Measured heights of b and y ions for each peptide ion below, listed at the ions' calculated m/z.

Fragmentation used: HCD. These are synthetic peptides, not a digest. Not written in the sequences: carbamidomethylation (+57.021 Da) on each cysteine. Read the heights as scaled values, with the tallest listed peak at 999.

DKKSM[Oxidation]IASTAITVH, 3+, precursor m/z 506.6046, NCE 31
156.077, 999 y(1) | 728.394, 480 y(7) | 540.314, 340 y(5) | 356.193, 290 y(3) | 469.277, 280 y(4) | 255.145, 210 y(2) | 641.362, 210 y(6) | 395.710, 150 b(7)²⁺ | 799.431, 110 y(8) | 360.191, 100 b(6)²⁺
525.268, 70 b(10)²⁺ | 637.842, 70 y(12)²⁺ | 790.413, 70 b(7) | 606.292, 60 b(5) | 719.376, 60 b(6) | 439.226, 50 b(8)²⁺ | 489.750, 40 b(9)²⁺ | 581.810, 40 b(11)²⁺ | 244.129, 30 b(2) | 303.649, 30 b(5)²⁺
321.184, 30 y(6)²⁺ | 459.256, 30 b(4) | 632.334, 30 b(12)²⁺ | 1049.530, 30 b(10) | 235.142, 20 y(4)²⁺ | 681.869, 20 b(13)²⁺ | 877.445, 20 b(8)

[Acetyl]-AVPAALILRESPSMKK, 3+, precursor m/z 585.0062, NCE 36
770.948, 999 y(14)²⁺ | 722.421, 589 y(13)²⁺ | 686.903, 480 y(12)²⁺ | 147.113, 170 y(1) | 275.208, 160 y(2) | 651.384, 140 y(11)²⁺ | 213.123, 100 b(2) | 594.842, 90 y(10)²⁺ | 590.333, 80 y(5) | 1075.593, 50 y(9)
406.248, 40 y(3) | 538.300, 40 y(9)²⁺ | 677.365, 40 y(6) | 1188.677, 30 y(10) | 310.176, 20 b(3) | 493.280, 20 y(4) | 806.408, 20 y(7) | 820.482, 20 y(15)²⁺ | 962.509, 20 y(8) | 1301.761, 20 y(11)
1372.798, 20 y(12) | 1443.835, 10 y(13)

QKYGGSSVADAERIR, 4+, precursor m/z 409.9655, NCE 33
415.728, 999 y(7)²⁺ | 322.696, 619 y(5)²⁺ | 465.262, 310 y(8)²⁺ | 380.209, 210 y(6)²⁺ | 508.778, 210 y(9)²⁺ | 175.119, 170 y(1) | 609.315, 120 y(12)²⁺ | 690.847, 70 y(13)²⁺ | 222.656, 60 y(3)²⁺ | 288.203, 40 y(2)
552.294, 40 y(10)²⁺ | 580.805, 40 y(11)²⁺ | 444.304, 20 y(3) | 644.384, 20 y(5) | 287.177, 10 y(4)²⁺ | 759.411, 10 y(6) | 830.448, 10 y(7)

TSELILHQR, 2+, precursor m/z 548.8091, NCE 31
553.320, 999 y(4) | 666.405, 779 y(5) | 440.236, 549 y(3) | 779.489, 440 y(6) | 318.130, 400 b(3) | 908.531, 340 y(7) | 431.214, 310 b(4) | 189.087, 240 b(2) | 498.285, 200 y(8)²⁺ | 303.178, 180 y(2)
454.769, 140 y(7)²⁺ | 390.248, 130 y(6)²⁺ | 175.119, 110 y(1) | 544.298, 90 b(5) | 995.563, 70 y(8) | 333.706, 60 y(5)²⁺ | 277.164, 30 y(4)²⁺ | 657.382, 20 b(6) | 794.441, 20 b(7) | 922.499, 20 b(8)

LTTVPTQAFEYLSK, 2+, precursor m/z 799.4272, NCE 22
1183.599, 999 y(10) | 592.303, 280 y(10)²⁺ | 415.255, 170 b(4) | 316.187, 70 b(3) | 215.139, 50 b(2) | 641.838, 50 y(11)²⁺ | 1383.715, 50 y(12) | 692.361, 40 y(12)²⁺ | 1282.668, 40 y(11) | 857.440, 30 y(7)
234.145, 20 y(2) | 510.292, 20 y(4) | 742.885, 20 y(13)²⁺ | 786.403, 20 y(6) | 1086.547, 20 y(9) | 347.229, 10 y(3) | 985.499, 10 y(8)

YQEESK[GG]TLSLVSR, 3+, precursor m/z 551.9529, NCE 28
561.336, 999 y(5) | 292.129, 320 b(2) | 674.420, 310 y(6) | 361.219, 280 y(3) | 474.303, 250 y(4) | 775.467, 250 y(7) | 681.865, 200 y(11)²⁺ | 262.151, 110 y(2) | 552.822, 90 y(9)²⁺ | 550.214, 70 b(4)
421.172, 60 b(3) | 980.432, 50 b(7) | 175.119, 40 y(1) | 637.246, 40 b(5) | 490.720, 30 b(7)²⁺ | 509.306, 30 y(8)²⁺ | 547.262, 30 b(8)²⁺ | 617.344, 30 y(10)²⁺ | 879.384, 30 b(6) | 237.655, 20 y(4)²⁺
337.713, 20 y(6)²⁺ | 590.778, 20 b(9)²⁺ | 745.894, 20 y(12)²⁺ | 1104.637, 20 y(9) | 281.171, 10 y(5)²⁺

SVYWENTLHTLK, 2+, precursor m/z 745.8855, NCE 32
955.521, 999 y(8) | 1141.600, 666 y(9) | 187.108, 644 b(2) | 826.478, 544 y(7) | 498.303, 466 y(4) | 652.835, 422 y(10)²⁺ | 1304.663, 377 y(10) | 350.171, 300 b(3) | 361.245, 255 y(3) | 571.304, 244 y(9)²⁺
147.113, 211 y(1) | 712.435, 178 y(6) | 611.388, 166 y(5) | 260.197, 122 y(2) | 536.250, 89 b(4) | 665.293, 44 b(5) | 702.370, 33 y(11)²⁺ | 1130.526, 33 b(9) | 478.264, 22 y(8)²⁺ | 880.384, 22 b(7)
1231.574, 22 b(10) | 616.291, 11 b(10)²⁺ | 1344.658, 11 b(11)

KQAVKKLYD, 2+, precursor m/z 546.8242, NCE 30
480.305, 999 b(8)²⁺ | 836.488, 714 y(7) | 297.108, 428 y(2) | 482.777, 349 y(8)²⁺ | 964.546, 254 y(8) | 765.451, 206 y(6) | 666.382, 190 y(5) | 796.540, 174 b(7) | 257.161, 159 b(2) | 555.361, 159 b(5)
134.045, 127 y(1) | 683.456, 111 b(6) | 328.198, 95 b(3) | 398.774, 95 b(7)²⁺ | 418.747, 79 y(7)²⁺ | 427.266, 63 b(4)

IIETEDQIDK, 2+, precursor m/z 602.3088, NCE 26
977.442, 999 y(8) | 227.175, 380 b(2) | 848.400, 250 y(7) | 1090.526, 120 y(9) | 356.218, 60 b(3) | 747.352, 60 y(6) | 545.767, 50 y(9)²⁺ | 618.309, 50 y(5) | 262.140, 40 y(2) | 147.113, 20 y(1)
375.224, 20 y(3) | 489.225, 20 y(8)²⁺ | 503.282, 20 y(4) | 457.266, 10 b(4)

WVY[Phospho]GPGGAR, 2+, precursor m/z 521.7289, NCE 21
757.303, 999 y(7) | 286.155, 330 b(2) | 514.273, 150 y(6) | 856.371, 140 y(8) | 529.185, 100 b(3) | 428.689, 60 y(8)²⁺ | 457.252, 60 y(5) | 586.206, 40 b(4) | 175.119, 20 y(1) | 303.178, 20 y(3)

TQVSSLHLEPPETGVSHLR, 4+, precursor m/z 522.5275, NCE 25
619.999, 999 y(17)³⁺ | 586.976, 340 y(16)³⁺ | 230.114, 310 b(2) | 546.788, 290 b(10)²⁺ | 512.294, 110 y(4) | 385.219, 100 y(7)²⁺ | 668.384, 80 y(6) | 769.432, 70 y(7) | 329.182, 50 b(3) | 995.516, 50 b(9)
334.696, 40 y(6)²⁺ | 498.261, 40 b(9)²⁺ | 557.965, 40 y(15)³⁺ | 667.857, 40 y(12)²⁺ | 256.651, 30 y(4)²⁺ | 491.260, 30 y(13)³⁺ | 662.685, 30 y(18)³⁺ | 879.960, 30 y(16)²⁺ | 175.119, 20 y(1) | 736.386, 20 y(13)²⁺
425.262, 10 y(3) | 738.870, 10 b(14)²⁺

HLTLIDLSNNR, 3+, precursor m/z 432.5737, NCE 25
490.237, 999 y(4) | 465.282, 589 b(4) | 693.393, 589 b(6) | 718.348, 400 y(6) | 403.205, 290 y(3) | 603.321, 270 y(5) | 251.150, 180 b(2) | 578.366, 170 b(5) | 352.198, 100 b(3) | 302.164, 60 y(5)²⁺
175.119, 50 y(1) | 245.622, 40 y(4)²⁺ | 289.162, 40 y(2) | 806.477, 40 b(7) | 289.687, 30 b(5)²⁺ | 347.200, 20 b(6)²⁺

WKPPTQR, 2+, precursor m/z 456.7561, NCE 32
598.331, 999 y(5) | 299.669, 280 y(5)²⁺ | 501.278, 100 y(4) | 315.182, 50 b(2) | 175.119, 20 y(1) | 251.143, 20 y(4)²⁺ | 363.716, 20 y(6)²⁺

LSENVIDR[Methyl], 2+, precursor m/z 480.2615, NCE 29
846.432, 999 y(7) | 759.400, 340 y(6) | 417.246, 310 y(3) | 630.357, 300 y(5) | 201.123, 130 b(2) | 516.314, 130 y(4) | 189.135, 120 y(1) | 304.162, 100 y(2) | 543.277, 30 b(5) | 444.209, 20 b(4)